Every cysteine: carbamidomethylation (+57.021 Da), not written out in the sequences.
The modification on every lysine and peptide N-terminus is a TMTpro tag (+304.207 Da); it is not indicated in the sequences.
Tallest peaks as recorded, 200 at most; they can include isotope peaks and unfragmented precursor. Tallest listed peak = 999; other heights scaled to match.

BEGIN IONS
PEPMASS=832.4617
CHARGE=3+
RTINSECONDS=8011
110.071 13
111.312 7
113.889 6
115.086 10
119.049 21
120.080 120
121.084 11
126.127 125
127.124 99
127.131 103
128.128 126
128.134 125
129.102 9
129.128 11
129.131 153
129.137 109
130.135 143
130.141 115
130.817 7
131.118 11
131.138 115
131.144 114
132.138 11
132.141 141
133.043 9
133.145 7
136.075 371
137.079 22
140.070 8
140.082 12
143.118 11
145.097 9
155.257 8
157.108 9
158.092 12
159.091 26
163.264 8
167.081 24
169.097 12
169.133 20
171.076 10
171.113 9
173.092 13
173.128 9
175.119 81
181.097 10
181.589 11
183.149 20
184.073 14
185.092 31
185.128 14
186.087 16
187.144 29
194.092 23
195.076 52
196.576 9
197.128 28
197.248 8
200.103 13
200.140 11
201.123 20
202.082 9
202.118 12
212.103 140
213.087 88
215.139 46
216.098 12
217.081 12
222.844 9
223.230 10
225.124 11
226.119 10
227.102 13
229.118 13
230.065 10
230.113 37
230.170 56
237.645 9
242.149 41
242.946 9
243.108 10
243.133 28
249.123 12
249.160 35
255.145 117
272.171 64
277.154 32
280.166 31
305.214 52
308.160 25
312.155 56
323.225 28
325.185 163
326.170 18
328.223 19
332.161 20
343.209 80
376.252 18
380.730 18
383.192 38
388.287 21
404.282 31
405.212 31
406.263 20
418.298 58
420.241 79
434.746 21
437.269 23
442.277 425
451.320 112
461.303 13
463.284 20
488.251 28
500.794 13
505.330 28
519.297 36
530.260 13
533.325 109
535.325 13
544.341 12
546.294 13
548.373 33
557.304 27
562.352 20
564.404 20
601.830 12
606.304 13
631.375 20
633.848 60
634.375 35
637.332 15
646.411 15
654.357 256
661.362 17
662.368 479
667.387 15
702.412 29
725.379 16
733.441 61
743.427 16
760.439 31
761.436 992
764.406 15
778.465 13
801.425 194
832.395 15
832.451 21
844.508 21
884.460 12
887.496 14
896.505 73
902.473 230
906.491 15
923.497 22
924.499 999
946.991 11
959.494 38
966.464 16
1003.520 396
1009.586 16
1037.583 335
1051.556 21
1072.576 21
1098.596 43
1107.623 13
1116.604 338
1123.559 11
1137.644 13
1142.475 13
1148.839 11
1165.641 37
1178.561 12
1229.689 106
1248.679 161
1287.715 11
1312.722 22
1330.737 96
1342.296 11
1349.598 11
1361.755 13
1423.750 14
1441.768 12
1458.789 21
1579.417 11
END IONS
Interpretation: DLEVYLQTLLTTFPDVAPR (firm, 99%)
Mods: only the fixed ones
Elemental formula: C109[13C]7H184N24[15N]2O34
Backbone bonds with an ion: 18 of 18
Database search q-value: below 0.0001
From protein: Nischarin (Nisch, Q80TM9)
Neutral mass: 2494.363 Da
Ions assigned: 175.12 [y1] | 272.17 [y2] | 343.21 [y3] | 442.28 [y4] | 557.30 [y5] | 654.36 [y6] | 801.43 [y7] | 902.47 [y8] | 1003.52 [y9] | 1116.60 [y10] | 1229.69 [y11] | 1330.74 [y12] | 1458.79 [y13] | 420.24 [b1] | 533.33 [b2] | 662.37 [b3] | 761.44 [b4] | 924.50 [b5] | 1037.58 [b6] | 1165.64 [b7] | 157.11 [y1-H2O] | 158.09 [y1-NH3] | 255.15 [y2-NH3] | 637.33 [y6-NH3] | 884.46 [y8-H2O] | 1098.60 [y10-H2O] | 1312.72 [y12-H2O] | 1441.77 [y13-NH3] | 743.43 [b4-H2O] | 906.49 [b5-H2O] | 1248.68 [b8-H2O] | 1361.76 [b9-H2O] | 505.33 [a2] | 634.38 [a3] | 733.44 [a4] | 896.51 [a5] | 1009.59 [a6] | 1137.64 [a7] | 143.12 [internal VA-CO] | 169.10 [internal AP] | 171.11 [internal VA] | 185.09 [internal PD-CO] | 187.14 [internal TL-CO] | 197.13 [internal TL-H2O] | 201.12 [internal EV-CO] | 202.12 [internal QT-CO] | 212.10 [internal QT-H2O] | 213.09 [internal PD] | 215.14 [internal TL] | 225.12 [internal LE-H2O] | 229.12 [internal EV] | 230.11 [internal QT] | 242.15 [internal LQ] | 243.13 [internal LE] | 249.12 [internal TF] | 249.16 [internal YL-CO] | 277.15 [internal YL] | 312.16 [internal PDV] | 328.22 [internal TLL] | 383.19 [internal PDVA] | 405.21 [internal YLQ] | 120.08 [F immonium] | 136.08 [Y immonium] | 305.21 [whole tag] | 126.13 [reporter ion] | 127.12 [reporter ion] | 127.13 [reporter ion] | 128.13 [reporter ion] | 128.13 [reporter ion] | 129.13 [reporter ion] | 129.13 [reporter ion] | 129.14 [reporter ion] | 130.14 [reporter ion] | 130.14 [reporter ion] | 131.14 [reporter ion] | 131.14 [reporter ion] | 132.14 [reporter ion] | 132.14 [reporter ion] | 133.15 [reporter ion] | 121.08 [F immonium isotope] | 137.08 [Y immonium isotope]

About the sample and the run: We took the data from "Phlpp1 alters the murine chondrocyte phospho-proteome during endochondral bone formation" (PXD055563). The sample derives from Mus musculus. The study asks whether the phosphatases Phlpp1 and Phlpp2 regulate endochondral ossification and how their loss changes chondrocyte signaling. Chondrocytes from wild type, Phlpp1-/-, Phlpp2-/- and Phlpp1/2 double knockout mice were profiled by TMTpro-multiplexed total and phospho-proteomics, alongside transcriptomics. Experimental condition: material: chondrocytes; extract: total protein (unenriched); fraction: 06. enzyme=trypsin. MS instrument: Orbitrap Fusion Lumos.